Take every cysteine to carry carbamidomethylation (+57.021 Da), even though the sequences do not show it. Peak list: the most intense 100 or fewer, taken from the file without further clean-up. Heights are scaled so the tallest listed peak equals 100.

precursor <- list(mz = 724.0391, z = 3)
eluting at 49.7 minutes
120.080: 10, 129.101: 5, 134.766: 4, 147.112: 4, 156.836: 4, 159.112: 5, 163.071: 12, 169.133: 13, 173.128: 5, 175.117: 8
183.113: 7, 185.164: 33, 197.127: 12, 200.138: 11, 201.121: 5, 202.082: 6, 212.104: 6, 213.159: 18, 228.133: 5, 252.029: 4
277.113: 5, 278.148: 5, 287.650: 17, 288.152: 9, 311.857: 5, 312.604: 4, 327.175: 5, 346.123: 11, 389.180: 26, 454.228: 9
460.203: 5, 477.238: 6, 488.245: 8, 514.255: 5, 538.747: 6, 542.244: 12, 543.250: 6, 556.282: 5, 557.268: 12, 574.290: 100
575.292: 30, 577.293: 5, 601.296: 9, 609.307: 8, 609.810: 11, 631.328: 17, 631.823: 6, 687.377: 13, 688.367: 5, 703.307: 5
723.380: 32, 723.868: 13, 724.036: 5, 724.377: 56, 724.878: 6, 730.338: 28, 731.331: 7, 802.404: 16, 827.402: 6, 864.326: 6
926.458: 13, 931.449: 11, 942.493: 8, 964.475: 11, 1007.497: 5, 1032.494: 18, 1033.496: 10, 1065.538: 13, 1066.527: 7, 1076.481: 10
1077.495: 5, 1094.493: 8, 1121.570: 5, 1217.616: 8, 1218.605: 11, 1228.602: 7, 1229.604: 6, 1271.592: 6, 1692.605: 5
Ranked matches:
1. VIPVEQFEPVTEDIPTSNR (prob. 0.99)
PTMs: none
Elemental formula: C96H152N24O33
Monoisotopic mass: 2169.0954 Da
Mass error: +0.0 ppm
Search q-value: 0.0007
Source protein: Condensin-2 complex subunit kle-2 (kle-2, P34341)
Precursor neutral mass: 2169.095 Da
Ions assigned: 120.080 is imm(F) | 169.133 is internal PV-CO | 173.128 is internal VT-CO | 175.117 is y1+ | 183.113 is internal VT-H2O | 185.164 is a2+ | 197.127 is internal PV | 201.121 is internal VT | 202.082 is internal SN | 213.159 is b2+ | 287.650 is y5++ | 288.152 is y5++ isotope | 346.123 is internal TED | 454.228 is internal PVEQ | 477.238 is y4+ | 542.244 is internal PVTED | 543.250 is internal PVTED isotope | 556.282 is y5-H2O+ | 557.268 is y5-NH3+ | 574.290 is y5+ | 575.292 is y5+ isotope | 601.296 is internal PVEQF | 687.377 is y6+ | 724.036 is precursor+++ | 730.338 is internal PVEQFE | 802.404 is y7+ | 931.449 is y8+ | 942.493 is b8+ | 1032.494 is y9+ | 1033.496 is y9+ isotope | 1228.602 is y11+ | 1229.604 is y11+ isotope

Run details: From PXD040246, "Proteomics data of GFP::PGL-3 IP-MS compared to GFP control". The sample under study is from Caenorhabditis elegans. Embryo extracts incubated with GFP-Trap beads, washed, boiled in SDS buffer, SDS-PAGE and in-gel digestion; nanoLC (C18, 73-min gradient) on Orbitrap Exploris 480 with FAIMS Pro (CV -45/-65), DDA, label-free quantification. Sample details: material: embryos; treatment: heat stress (26 °C); extract: GFP-Trap immunoprecipitation. Proteins were cut into peptides with trypsin. Spectra were recorded on Orbitrap Exploris 480 using HCD fragmentation.